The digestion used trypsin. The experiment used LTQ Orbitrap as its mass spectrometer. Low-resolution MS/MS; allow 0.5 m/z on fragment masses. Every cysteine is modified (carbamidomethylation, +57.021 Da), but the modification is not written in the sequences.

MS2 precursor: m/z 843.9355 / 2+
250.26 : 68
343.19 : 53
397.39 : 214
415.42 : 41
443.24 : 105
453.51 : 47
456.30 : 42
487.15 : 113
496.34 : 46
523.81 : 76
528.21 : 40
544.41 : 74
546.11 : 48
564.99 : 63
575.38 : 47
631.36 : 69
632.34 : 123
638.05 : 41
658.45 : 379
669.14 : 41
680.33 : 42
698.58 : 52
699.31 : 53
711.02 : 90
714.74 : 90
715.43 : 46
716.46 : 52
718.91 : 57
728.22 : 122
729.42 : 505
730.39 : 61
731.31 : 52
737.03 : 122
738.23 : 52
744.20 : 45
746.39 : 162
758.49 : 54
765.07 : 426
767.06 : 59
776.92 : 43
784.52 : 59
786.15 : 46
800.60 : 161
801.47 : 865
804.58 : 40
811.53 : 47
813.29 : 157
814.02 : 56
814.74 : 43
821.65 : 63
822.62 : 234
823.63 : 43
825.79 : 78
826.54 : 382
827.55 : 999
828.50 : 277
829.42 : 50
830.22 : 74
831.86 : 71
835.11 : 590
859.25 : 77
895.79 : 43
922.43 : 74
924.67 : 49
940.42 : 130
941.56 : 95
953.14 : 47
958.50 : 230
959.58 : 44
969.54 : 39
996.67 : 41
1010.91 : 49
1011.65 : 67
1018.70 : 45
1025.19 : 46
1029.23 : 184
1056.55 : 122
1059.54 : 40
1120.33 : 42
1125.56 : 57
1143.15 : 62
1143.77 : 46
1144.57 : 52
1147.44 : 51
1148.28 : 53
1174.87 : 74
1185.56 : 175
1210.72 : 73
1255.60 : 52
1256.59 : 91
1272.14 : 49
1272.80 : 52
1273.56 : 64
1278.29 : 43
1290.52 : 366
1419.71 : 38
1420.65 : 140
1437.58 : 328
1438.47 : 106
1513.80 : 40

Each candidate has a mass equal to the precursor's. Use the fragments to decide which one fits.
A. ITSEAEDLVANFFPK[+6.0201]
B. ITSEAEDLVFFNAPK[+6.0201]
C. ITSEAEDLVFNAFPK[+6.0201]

A
Count of matched b and y ions: 19 for A, 13 for B and 15 for C.

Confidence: secure, 99%
Fragment matches:
y2	250.26
y3	397.39
y4	544.41
b6	631.36
y5	658.45
b7-H2O or y13-H2O++	728.22
y6	729.42
y6 isotope	730.39
y13++	737.03
b7	746.39
y7-NH3	811.53
precursor-H2O++	835.11
b9-H2O	940.42
b9	958.50
b9 isotope	959.58
b10-H2O	1011.65
y9	1056.55
b11-H2O	1125.56
y10	1185.56
y11	1256.59
b12-NH3	1273.56
b12	1290.52
b13-H2O	1419.71
b13-NH3	1420.65
b13	1437.58
b13 isotope	1438.47